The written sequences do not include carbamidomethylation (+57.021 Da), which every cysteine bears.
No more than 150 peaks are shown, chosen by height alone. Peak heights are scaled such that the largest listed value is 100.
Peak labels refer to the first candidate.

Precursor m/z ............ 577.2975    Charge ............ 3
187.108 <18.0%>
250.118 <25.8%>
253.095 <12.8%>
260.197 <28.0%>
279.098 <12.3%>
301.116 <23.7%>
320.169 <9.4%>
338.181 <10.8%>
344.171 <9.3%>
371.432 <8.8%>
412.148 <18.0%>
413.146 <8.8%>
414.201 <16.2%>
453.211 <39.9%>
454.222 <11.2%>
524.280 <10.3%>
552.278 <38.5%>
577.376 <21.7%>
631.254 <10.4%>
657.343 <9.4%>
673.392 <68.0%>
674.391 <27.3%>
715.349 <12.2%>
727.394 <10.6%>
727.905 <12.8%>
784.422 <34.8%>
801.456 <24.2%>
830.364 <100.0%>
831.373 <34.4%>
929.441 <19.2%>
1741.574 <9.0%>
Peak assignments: y2 at 260.197, y6 at 673.392, y7 at 801.456, b3 at 338.181, b4 at 453.211, b5 at 552.278, b6 at 715.349, b7 at 830.364, b8 at 929.441, y7-NH3 at 784.422, b3-H2O at 320.169, HD internal at 253.095, YD internal at 279.098, QGD internal at 301.116, GDQL internal at 414.201, y6 isotope at 674.391, b7 isotope at 831.373
Call: SIHDVYDVQGDQLIK
ID confidence: almost certain
Mods: none
Chemical formula: C76H120N20O26
Error: +1.4 ppm
Explained intensity: 74%
Backbone bonds with an ion: 8 of 14
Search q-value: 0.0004
Protein match: Secretory-abundant heat soluble protein 33020 (SAHS 33020, P0CU39)
Residues: 133-147
Protein's organism: Hypsibius exemplaris
Order not shown by the fragments: S1-H3, G10-L13, I14-K15

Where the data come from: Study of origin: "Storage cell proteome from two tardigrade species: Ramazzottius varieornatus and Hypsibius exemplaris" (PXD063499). Species listed for the study: Ramazzottius varieornatus and Hypsibius exemplaris. Sample details: material: storage cells; treatment: starved 48 h. Digestion was done with trypsin. Run on Orbitrap Exploris 480, fragmented with HCD.